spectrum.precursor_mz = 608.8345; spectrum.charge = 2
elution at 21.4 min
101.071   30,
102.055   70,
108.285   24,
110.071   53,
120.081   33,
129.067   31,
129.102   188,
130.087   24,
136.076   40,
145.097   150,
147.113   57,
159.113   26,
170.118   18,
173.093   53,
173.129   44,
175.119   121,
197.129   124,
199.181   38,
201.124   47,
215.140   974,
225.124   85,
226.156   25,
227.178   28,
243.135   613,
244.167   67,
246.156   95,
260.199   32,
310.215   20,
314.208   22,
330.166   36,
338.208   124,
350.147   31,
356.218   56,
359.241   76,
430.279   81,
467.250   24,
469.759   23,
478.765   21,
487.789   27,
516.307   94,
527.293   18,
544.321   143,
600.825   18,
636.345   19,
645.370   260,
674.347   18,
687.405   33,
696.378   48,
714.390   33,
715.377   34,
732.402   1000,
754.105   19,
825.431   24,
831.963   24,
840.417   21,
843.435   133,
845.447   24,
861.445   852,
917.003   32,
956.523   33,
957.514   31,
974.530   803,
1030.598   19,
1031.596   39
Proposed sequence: EILESTNALAR
Match confidence: possible
Alternatives: ELLESTNALAR [possible]
Measured neutral mass: 1215.654 Da
Fragment matches (first sequence): 732.40 = y7+, 215.14 = a2+, 861.45 = y8+, 974.53 = y9+, 243.14 = b2+, 645.37 = y6+, 544.32 = y5+, 843.44 = y8-H2O+, 338.21 = b3-H2O+, 175.12 = y1+, 246.16 = y2+, 225.12 = b2-H2O+, 430.28 = y4+, 359.24 = y3+, 102.06 = a1+, 356.22 = b3+, 199.18 = internal IL-CO, 330.17 = internal LES, 715.38 = y7-NH3+, 956.52 = y9-H2O+, 714.39 = y7-H2O+, 227.18 = internal IL, 467.25 = b4-H2O+, 478.77 = y9-H2O++, 840.42 = b8-H2O+, 527.29 = y5-NH3+

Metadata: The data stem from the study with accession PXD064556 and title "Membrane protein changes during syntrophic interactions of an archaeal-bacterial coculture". Species listed for the study: Nitratidesulfovibrio vulgaris str. Hildenborough and Methanococcus maripaludis S2. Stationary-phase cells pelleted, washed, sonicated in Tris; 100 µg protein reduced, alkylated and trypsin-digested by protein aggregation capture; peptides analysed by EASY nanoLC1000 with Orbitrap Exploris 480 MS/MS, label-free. Digestion was done with trypsin. MS2 spectra: HCD, acquired on Orbitrap Exploris 480.